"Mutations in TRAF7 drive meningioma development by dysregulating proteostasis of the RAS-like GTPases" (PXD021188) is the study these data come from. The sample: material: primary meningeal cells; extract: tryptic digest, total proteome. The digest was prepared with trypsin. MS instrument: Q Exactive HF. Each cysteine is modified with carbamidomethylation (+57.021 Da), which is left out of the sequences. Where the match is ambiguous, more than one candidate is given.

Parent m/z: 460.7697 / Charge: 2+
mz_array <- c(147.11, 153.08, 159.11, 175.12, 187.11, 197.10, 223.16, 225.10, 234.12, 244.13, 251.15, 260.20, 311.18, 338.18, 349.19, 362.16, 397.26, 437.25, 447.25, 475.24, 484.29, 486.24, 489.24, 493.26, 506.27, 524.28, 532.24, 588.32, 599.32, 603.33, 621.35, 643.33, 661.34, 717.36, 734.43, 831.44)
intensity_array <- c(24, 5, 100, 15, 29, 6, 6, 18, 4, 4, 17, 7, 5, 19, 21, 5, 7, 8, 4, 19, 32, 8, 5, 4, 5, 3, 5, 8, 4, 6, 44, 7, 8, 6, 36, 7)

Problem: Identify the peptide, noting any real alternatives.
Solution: SVIHSHIK (0.99)

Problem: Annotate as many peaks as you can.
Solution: a2 (159.11), y5 (621.35), y6 (734.43), y4 (484.29), b2 (187.11), y1 (147.11), int IHS (338.18), int IHSH (475.24), int HS (225.10), int IH (251.15), b6 (661.34), b4 (437.25), y3 (397.26), b6-H2O (643.33), y2 (260.20), int IH-CO (223.16), y5-H2O (603.33), int HS-CO (197.10), y5^2 (311.18), int HSH (362.16), b5-H2O (506.27), b5 (524.28)

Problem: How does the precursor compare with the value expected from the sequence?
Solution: Error +1.0 ppm vs. calculated m/z 460.7693.

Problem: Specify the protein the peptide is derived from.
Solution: Gamma-interferon-inducible protein 16 (IFI16, Q16666), residues 752 to 759.